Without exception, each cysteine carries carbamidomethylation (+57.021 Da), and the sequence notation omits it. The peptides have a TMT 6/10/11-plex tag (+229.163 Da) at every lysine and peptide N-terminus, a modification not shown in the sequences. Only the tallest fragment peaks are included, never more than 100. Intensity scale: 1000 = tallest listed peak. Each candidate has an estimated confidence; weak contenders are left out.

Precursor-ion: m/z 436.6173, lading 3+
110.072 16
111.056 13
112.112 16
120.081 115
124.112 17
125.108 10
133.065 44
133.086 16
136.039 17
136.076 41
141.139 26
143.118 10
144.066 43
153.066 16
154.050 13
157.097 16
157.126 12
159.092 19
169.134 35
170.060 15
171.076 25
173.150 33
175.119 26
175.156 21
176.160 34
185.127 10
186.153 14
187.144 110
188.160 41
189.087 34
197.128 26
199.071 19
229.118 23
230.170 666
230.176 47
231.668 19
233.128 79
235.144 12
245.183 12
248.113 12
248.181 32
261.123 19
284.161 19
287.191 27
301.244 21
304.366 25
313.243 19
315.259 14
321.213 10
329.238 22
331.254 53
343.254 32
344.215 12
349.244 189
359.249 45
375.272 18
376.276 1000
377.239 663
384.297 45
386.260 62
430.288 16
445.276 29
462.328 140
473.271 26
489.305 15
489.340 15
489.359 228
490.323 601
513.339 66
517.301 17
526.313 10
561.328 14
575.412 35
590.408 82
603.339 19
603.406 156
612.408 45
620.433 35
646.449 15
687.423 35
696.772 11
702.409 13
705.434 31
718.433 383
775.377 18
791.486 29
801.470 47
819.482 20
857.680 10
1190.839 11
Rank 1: FILDTLK, probability 60%; or FLLDTLK, probability 40%
I/L variants: identical fragment masses.
Marked peaks (first sequence): imm(F) 120.081; internal LD 229.118; whole tag 230.170; y2++ 245.183; y3-NH3++ 287.191; y4-H2O++ 344.215; a1 349.244; y1-NH3 359.249; y1 376.276; b1 377.239; a2 462.328; y2 489.359; b2 490.323; a3 575.412; y3 590.408; b3 603.406; y4-H2O 687.423; y4 705.434; b4 718.433; a5 791.486; b5-H2O 801.470; b5 819.482

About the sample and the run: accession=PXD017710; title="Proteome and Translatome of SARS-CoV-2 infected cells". Species sampled: Homo sapiens. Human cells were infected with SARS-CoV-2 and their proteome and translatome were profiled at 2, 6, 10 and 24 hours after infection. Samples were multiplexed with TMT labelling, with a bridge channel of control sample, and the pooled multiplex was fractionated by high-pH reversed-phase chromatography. The sample: run type: fraction series; material: cells; fraction: 7. The protein sample was treated with trypsin for digestion. Instrument used: Q Exactive HF. Fragmentation used: HCD.